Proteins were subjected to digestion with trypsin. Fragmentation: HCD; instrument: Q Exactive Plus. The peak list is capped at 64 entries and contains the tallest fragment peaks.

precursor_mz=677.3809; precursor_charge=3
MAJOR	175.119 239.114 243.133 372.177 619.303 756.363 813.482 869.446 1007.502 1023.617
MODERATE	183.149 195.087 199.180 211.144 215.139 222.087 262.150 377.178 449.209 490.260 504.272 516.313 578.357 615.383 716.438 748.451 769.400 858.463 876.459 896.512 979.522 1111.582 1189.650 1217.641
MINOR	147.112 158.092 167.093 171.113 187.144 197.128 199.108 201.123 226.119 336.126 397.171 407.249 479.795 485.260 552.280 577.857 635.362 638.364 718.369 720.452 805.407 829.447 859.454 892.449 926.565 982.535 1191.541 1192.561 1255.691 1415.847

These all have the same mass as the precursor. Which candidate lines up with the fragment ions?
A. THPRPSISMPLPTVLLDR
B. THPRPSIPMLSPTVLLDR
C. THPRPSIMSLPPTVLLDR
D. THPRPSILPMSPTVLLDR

(A)

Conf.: 99%
Interpreted peaks: 175.119 y1 | 516.313 y4 | 615.383 y5 | 716.438 y6 | 813.482 y7 | 407.249 y7 2+ | 926.565 y8 | 1023.617 y9 | 896.512 y16 2+ | 239.114 b2 | 876.459 b8 | 1007.502 b9 | 1217.641 b11 | 158.092 y1-NH3 | 858.463 b8-H2O | 1189.650 a11 | 638.364 int PRPSIS